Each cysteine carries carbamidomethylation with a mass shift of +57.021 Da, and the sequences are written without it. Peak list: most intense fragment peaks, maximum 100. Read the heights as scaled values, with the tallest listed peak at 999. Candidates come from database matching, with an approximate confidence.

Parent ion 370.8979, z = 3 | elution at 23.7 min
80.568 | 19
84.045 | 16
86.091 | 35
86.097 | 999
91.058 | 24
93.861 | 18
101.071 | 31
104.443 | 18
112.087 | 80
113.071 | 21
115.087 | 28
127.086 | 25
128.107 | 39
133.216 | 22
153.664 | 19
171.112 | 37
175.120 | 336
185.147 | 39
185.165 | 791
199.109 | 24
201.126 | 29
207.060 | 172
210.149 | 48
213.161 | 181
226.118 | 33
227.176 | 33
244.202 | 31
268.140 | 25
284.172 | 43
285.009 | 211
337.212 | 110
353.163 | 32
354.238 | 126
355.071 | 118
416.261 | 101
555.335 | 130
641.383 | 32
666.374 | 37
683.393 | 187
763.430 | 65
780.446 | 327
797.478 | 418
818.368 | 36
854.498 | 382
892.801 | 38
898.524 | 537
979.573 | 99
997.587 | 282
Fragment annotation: 175.12: y1 +R, 416.26: y3 +LQ, 797.48: y6 +PQR, 898.52: y7 +T, 997.59: y8 +V, 213.16: b2 +LV, 555.34: y4-NH3, 683.39: y5-NH3, 780.45: y6-NH3, 185.17: a2, 171.11: int(TP-CO), 199.11: int(TP), 201.13: int(VT), 226.12: int(PQ), 84.05: imm(Q-NH3), 86.10: imm(L/I), 101.07: imm(Q), 112.09: imm(R-NH3)
Peptide call: LVTPQRLQR, 0.98
Modified residues: none
Calculated mass: 1109.6669 Da
Precursor mass error: +4.4 ppm
Explained intensity: 70%
Bond coverage: 5 of 8
Organism: Saccharomyces cerevisiae
Precursor neutral mass: 1109.672 Da

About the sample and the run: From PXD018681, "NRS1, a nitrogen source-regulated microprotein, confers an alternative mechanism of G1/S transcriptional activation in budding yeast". The sample was obtained from Saccharomyces cerevisiae. Freezer-mill lysis, anti-MYC immunoprecipitation on protein G Sepharose, SDS-PAGE whole-lane excision, in-gel trypsin digestion; C18 nanoLC (56-min gradient) on Q Exactive HF, top-15 data-dependent HCD. Sample details: strain: S288C (BY4741); material: cells; extract: anti-MYC immunoprecipitate. Digestion of the proteins employed trypsin. The peptides were measured on Q Exactive HF.